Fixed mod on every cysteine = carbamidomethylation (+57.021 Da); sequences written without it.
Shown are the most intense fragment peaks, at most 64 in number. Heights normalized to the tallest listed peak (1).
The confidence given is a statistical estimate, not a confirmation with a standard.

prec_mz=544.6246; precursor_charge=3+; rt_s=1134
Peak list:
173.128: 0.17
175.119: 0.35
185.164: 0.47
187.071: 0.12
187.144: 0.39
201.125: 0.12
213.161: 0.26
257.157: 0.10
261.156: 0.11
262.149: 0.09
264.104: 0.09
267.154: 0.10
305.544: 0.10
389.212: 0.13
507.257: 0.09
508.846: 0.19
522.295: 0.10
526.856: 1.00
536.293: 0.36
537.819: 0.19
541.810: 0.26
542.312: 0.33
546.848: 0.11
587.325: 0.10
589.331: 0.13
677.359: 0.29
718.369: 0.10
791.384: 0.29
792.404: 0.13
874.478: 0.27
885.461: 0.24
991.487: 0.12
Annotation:
* 261.156 = y2 +NK
* 389.212 = y3 +Q
* 589.331 = y5 +TV
* 791.384 = y7 +SD
* 991.487 = y9 +SL
* 213.161 = b2 +VI
* 185.164 = a2
Putative peptide: VIVSNQSLSDTVQNK
Probability correct: 0.90
Modifications: none; Elemental formula: C68H118N20O26; Calculated monoisotopic mass: 1630.8526 Da; Precursor mass error: -0.4 ppm; Intensity explained: 22%; Bonds covered: 6 of 14; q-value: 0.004; Neutral mass: 1630.852 Da

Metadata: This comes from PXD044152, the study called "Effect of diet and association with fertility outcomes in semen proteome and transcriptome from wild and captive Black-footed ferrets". Taxonomy: Mustela nigripes. enzyme=trypsin.